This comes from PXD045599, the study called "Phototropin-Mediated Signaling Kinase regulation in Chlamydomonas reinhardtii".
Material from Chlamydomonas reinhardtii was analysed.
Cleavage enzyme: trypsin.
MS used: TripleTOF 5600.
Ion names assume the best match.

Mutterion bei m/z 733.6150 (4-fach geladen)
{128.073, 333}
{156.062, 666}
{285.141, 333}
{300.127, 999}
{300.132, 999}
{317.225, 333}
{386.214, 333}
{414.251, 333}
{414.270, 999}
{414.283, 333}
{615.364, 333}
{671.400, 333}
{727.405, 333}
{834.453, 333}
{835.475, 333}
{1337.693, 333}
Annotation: 317.225 y3 +GIK; 414.270 y4 +P; 671.400 y6 +AW; 834.453 y7 +Y; 300.132 b3 +NNA
Candidate: NNAIVGNIGHFDNEVDM(+15.99)AGLYAWPGIK - 60%
Precursor neutral mass: 2930.431 Da